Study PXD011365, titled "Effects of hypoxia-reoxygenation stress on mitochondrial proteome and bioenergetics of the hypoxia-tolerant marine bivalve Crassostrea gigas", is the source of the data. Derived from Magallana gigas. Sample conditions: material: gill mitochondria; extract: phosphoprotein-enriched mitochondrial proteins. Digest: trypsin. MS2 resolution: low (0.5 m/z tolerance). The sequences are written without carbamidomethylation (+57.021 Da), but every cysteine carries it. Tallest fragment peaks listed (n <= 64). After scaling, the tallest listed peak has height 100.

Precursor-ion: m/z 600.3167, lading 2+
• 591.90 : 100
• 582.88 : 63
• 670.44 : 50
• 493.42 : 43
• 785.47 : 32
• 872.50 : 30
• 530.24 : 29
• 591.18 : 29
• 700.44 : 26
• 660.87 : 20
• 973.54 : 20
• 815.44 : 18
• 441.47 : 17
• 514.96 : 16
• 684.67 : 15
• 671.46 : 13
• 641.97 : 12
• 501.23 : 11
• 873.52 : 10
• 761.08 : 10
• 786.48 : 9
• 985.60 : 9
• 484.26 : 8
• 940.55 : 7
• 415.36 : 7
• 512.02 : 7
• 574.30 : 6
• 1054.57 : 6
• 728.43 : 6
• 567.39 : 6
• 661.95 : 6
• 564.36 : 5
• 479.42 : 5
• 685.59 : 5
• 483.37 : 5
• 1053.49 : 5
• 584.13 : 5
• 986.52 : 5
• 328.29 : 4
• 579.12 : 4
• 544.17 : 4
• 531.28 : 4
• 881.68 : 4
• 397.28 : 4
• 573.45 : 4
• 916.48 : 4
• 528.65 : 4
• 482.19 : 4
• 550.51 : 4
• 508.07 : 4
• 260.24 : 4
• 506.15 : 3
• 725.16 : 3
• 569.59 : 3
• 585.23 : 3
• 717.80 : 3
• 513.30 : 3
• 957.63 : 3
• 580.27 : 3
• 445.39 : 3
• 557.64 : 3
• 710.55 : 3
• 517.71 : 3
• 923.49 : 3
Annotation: y2 (260.24), y4 (445.39), y5 (573.45), y6 (670.44), y7 (785.47), y8 (872.50), y9 (985.60), y9++ (493.42), b3 (328.29), b4 (415.36), b5 (530.24), b9 (940.55), b10 (1053.49), y9-H2O++ (484.26), b4-H2O (397.28), b9-NH3 (923.49), precursor-H2O++ (591.18), b5 13C (531.28), y6 13C (671.46), y7 13C (786.48), y8 13C (873.52), y9 13C (986.52)
Call: VDLSDPQGQLK
Confidence: 99%
PTMs: none
Chemical formula: C51H86N14O19
Calculated mass: 1198.6194 Da
Precursor error: -0.4 ppm
Bonds covered: 8 of 10
Measured neutral mass: 1198.619 Da
Residues the ladder does not order: V1-D2, G8-Q9